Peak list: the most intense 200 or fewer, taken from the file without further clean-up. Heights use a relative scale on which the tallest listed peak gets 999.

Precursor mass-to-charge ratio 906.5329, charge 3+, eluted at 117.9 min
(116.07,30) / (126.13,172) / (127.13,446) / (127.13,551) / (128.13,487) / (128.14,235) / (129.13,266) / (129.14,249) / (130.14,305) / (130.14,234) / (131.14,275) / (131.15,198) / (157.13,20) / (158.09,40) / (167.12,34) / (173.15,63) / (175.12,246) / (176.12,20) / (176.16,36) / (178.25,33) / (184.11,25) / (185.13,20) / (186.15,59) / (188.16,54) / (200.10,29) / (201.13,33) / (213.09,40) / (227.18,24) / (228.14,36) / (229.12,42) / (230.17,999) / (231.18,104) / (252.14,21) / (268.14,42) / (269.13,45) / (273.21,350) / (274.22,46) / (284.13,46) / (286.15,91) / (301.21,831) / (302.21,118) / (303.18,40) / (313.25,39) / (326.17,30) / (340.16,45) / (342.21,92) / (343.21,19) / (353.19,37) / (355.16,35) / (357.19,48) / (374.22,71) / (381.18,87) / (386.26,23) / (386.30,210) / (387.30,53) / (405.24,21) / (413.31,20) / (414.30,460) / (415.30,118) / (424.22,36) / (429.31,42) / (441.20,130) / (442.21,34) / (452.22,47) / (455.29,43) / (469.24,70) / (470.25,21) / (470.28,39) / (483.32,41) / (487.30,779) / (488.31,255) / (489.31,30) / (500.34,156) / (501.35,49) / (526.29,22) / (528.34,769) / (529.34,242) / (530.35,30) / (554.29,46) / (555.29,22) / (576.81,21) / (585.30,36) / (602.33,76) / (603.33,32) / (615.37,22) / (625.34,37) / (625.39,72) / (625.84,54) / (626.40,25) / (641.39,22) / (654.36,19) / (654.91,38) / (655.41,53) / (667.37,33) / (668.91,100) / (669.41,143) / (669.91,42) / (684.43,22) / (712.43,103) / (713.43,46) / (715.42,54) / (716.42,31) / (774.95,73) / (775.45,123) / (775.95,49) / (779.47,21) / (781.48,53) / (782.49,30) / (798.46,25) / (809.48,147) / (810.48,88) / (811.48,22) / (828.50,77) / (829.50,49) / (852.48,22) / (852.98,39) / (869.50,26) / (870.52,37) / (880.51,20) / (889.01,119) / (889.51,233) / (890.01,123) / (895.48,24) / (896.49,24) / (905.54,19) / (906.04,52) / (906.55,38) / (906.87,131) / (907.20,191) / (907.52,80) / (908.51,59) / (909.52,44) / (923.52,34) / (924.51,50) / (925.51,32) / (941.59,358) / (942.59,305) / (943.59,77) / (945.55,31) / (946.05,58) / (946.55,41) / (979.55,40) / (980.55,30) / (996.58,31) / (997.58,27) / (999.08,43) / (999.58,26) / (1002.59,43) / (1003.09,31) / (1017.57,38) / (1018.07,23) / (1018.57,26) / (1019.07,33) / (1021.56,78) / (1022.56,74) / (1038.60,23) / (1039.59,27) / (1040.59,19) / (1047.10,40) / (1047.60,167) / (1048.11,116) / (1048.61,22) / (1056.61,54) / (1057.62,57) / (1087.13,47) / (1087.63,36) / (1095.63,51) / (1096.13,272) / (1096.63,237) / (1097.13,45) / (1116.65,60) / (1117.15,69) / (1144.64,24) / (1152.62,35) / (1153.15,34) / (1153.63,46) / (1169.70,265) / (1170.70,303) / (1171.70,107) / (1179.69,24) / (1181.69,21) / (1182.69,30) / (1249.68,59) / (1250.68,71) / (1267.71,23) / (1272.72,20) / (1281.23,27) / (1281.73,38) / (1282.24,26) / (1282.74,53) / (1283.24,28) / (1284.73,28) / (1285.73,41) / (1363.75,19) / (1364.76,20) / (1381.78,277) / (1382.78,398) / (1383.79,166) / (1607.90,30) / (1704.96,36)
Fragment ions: 175.12 y1, 303.18 y2, 374.22 y3, 487.30 y4, 602.33 y5, 715.42 y6, 828.50 y7, 941.59 y8, 1056.61 y9, 1169.70 y10, 1284.73 y11, 1381.78 y12, 1047.10 y17^2, 1095.63 y18^2, 301.21 b1, 414.30 b2, 528.34 b3, 625.39 b4, 779.47 b6, 908.51 b7, 979.55 b8, 668.91 b9^2, 774.95 b11^2, 889.01 b13^2, 945.55 b14^2, 158.09 y1-NH3, 286.15 y2-NH3, 357.19 y3-NH3, 470.28 y4-NH3, 585.30 y5-NH3, 1038.60 y9-H2O, 1039.59 y9-NH3, 1267.71 y11-NH3, 1364.76 y12-NH3, 1087.13 y18-NH3^2, 273.21 a1, 386.30 a2, 500.34 a3, 880.51 a7, 157.13 int(LA-CO), 185.13 int(LA), 200.10 int(AQ), 201.13 int(DL-CO), 213.09 int(PD), 227.18 int(IL), 228.14 int(IN), 229.12 int(DL), 252.14 int(PPG), 284.13 int(PGE), 326.17 int(PDL), 342.21 int(LDI), 355.16 int(PGEA), 381.18 int(PPGE), 429.31 int(AK[TMT6plex]), 441.20 int(PDLD), 452.22 int(PPGEA), 455.29 int(LDIL), 554.29 int(PDLDI), 615.37 int(GEAK[TMT6plex]), 641.39 int(AK[TMT6plex]PD), 667.37 int(PDLDIL), 712.43 int(PGEAK[TMT6plex]), 809.48 int(PPGEAK[TMT6plex]), 230.17 intact tag, 126.13 reporter ion, 127.13 reporter ion, 127.13 reporter ion, 128.13 reporter ion, 128.14 reporter ion, 129.13 reporter ion, 129.14 reporter ion, 130.14 reporter ion, 130.14 reporter ion, 131.14 reporter ion, 131.15 reporter ion, 176.12 y1 M+1, 231.18 intact tag M+1, 274.22 a1 M+1, 302.21 b1 M+1, 343.21 int(LDI) M+1, 387.30 a2 M+1, 415.30 b2 M+1, 442.21 int(PDLD) M+1, 488.31 y4 M+1, 489.31 y4 M+2, 501.35 a3 M+1, 529.34 b3 M+1, 530.35 b3 M+2, 555.29 int(PDLDI) M+1, 603.33 y5 M+1, 626.40 b4 M+1, 669.41 b9^2 M+1, 669.91 b9^2 M+2, 713.43 int(PGEAK[TMT6plex]) M+1, 716.42 y6 M+1, 775.45 b11^2 M+1, 775.95 b11^2 M+2, 810.48 int(PPGEAK[TMT6plex]) M+1, 811.48 int(PPGEAK[TMT6plex]) M+2, 829.50 y7 M+1, 889.51 b13^2 M+1, 890.01 b13^2 M+2, 909.52 b7 M+1, 942.59 y8 M+1, 943.59 y8 M+2, 946.05 b14^2 M+1, 946.55 b14^2 M+2, 980.55 b8 M+1, 1040.59 y9-NH3 M+1, 1057.62 y9 M+1, 1087.63 y18-NH3^2 M+1, 1170.70 y10 M+1, 1171.70 y10 M+2, 1285.73 y11 M+1, 1382.78 y12 M+1, 1383.79 y12 M+2
Peptide matches: {"[TMT6plex]-AINPPGEAK[TMT6plex]PDLDILLDLAQR": "high"}
Mods: a TMT 6/10/11-plex tag on the N-terminus and a TMT 6/10/11-plex tag on K9 | Chemical formula: C116[13C]8H207N29[15N]2O36 | Precursor error: +8.8 ppm | Share of listed intensity explained: 79% | Precursor neutral mass: 2716.577 Da | Residues whose order the peaks leave open: P5-G6

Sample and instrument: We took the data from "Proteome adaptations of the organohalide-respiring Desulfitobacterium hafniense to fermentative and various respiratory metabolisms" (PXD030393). Organism of origin: Desulfitobacterium hafniense DCB-2. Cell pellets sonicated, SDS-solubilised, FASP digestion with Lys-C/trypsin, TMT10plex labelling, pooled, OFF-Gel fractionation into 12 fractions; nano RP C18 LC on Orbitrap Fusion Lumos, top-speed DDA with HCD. Protease: trypsin. Instrument used: Orbitrap Fusion Lumos. Fragmentation used: HCD.